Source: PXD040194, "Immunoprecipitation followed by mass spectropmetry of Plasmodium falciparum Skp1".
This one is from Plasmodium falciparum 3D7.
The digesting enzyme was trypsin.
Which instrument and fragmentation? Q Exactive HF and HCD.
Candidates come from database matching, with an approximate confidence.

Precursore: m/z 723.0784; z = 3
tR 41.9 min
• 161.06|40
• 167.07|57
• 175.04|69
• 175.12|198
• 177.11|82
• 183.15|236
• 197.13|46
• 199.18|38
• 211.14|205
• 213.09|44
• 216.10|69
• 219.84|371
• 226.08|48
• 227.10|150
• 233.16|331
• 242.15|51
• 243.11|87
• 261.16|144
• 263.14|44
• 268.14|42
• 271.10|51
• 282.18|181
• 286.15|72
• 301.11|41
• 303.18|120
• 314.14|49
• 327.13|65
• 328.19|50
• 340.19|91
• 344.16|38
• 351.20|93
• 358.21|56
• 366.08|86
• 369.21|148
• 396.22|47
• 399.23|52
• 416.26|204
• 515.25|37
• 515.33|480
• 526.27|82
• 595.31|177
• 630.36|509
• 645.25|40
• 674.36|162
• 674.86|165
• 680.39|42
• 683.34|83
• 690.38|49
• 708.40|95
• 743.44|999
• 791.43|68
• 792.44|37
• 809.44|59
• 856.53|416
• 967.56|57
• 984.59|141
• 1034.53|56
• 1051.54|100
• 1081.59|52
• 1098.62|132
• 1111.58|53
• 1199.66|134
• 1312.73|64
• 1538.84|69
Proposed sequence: IFPLASPELTNQILDVIQR
Match confidence: 0.99
PTMs: none; Formula: C99H163N25O29; Error: +3.9 ppm; Intensity explained: 70%; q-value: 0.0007; Protein: H/ACA ribonucleoprotein complex subunit 2 (PF3D7_1123900, Q8IIC4); Order not shown by the fragments: I1-F2, L4-L9
What each peak is: 175.12 y1 | 183.15 internal-PL-CO | 211.14 internal-PL | 216.10 internal-TN | 227.10 internal-PE | 233.16 a2 | 242.15 internal-QI | 243.11 internal-NQ | 261.16 b2 | 282.18 internal-PLA | 286.15 y2-NH3 | 303.18 y2 | 314.14 internal-SPE | 328.19 internal-LDV | 340.19 internal-PEL | 344.16 internal-TNQ | 358.21 b3 | 369.21 internal-PLAS | 399.23 y3-NH3 | 416.26 y3 | 515.33 y4 | 595.31 internal-PLASPE | 630.36 y5 | 683.34 internal-PELTNQ | 743.44 y6 | 856.53 y7 | 967.56 y8-NH3 | 984.59 y8 | 1081.59 y9-NH3 | 1098.62 y9 | 1199.66 y10